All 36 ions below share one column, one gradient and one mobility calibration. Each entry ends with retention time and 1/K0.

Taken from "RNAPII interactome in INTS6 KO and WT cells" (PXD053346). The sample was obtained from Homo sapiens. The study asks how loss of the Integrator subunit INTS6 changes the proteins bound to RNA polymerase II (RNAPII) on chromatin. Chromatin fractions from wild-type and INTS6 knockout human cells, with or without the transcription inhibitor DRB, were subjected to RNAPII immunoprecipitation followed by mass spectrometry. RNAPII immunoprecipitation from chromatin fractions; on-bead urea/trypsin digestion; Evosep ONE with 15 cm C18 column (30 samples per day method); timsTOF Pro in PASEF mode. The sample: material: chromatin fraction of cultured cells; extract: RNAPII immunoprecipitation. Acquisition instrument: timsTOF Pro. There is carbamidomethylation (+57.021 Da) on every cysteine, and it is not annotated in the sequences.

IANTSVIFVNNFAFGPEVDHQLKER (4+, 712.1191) RT 34.1 min; 1/K0 = 0.909
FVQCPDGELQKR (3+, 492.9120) RT 12.8 min; 1/K0 = 0.778
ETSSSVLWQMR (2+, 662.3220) RT 26.7 min; 1/K0 = 0.916
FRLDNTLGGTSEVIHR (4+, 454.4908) RT 22.6 min; 1/K0 = 0.775
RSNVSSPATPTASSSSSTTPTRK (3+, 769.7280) RT 7.8 min; 1/K0 = 1.010
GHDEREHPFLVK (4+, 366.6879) RT 10.9 min; 1/K0 = 0.711
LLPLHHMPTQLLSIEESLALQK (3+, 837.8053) RT 37.8 min; 1/K0 = 0.958
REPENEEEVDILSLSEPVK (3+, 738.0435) RT 29.6 min; 1/K0 = 0.973
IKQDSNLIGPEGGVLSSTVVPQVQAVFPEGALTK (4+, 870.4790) RT 40.6 min; 1/K0 = 1.009
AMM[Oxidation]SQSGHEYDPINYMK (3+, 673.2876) RT 21.5 min; 1/K0 = 0.845
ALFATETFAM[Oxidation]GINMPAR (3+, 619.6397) RT 34.6 min; 1/K0 = 0.893
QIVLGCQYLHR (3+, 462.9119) RT 21.6 min; 1/K0 = 0.766
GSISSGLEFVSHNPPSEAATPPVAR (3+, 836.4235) RT 26.5 min; 1/K0 = 0.959
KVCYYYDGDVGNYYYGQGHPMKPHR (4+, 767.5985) RT 18.5 min; 1/K0 = 0.907
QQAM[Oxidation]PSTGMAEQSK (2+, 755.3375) RT 8.8 min; 1/K0 = 0.965
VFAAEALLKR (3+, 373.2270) RT 24.9 min; 1/K0 = 0.723
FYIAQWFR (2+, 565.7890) RT 38.1 min; 1/K0 = 0.863
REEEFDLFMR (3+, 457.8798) RT 28.9 min; 1/K0 = 0.732
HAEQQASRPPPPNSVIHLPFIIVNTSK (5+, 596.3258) RT 31.2 min; 1/K0 = 0.897
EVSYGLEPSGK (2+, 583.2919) RT 16.1 min; 1/K0 = 0.869
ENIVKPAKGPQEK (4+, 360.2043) RT 7.0 min; 1/K0 = 0.699
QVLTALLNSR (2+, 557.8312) RT 28.6 min; 1/K0 = 0.877
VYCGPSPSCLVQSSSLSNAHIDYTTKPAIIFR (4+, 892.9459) RT 32.4 min; 1/K0 = 1.060
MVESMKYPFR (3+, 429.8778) RT 20.3 min; 1/K0 = 0.777
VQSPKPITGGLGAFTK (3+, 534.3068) RT 22.5 min; 1/K0 = 0.830
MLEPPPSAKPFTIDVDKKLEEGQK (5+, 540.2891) RT 25.3 min; 1/K0 = 0.830
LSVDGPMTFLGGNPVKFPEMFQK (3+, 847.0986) RT 41.9 min; 1/K0 = 0.942
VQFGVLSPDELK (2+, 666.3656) RT 31.1 min; 1/K0 = 0.939
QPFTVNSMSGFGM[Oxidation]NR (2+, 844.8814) RT 26.5 min; 1/K0 = 1.036
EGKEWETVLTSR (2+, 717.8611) RT 22.5 min; 1/K0 = 0.961
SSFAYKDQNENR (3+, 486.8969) RT 8.9 min; 1/K0 = 0.734
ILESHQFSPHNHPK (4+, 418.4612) RT 8.9 min; 1/K0 = 0.722
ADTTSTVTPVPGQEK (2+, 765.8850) RT 13.3 min; 1/K0 = 0.967
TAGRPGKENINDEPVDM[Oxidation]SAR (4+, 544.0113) RT 9.5 min; 1/K0 = 0.789
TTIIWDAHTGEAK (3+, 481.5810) RT 18.8 min; 1/K0 = 0.793
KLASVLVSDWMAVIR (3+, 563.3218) RT 41.7 min; 1/K0 = 0.861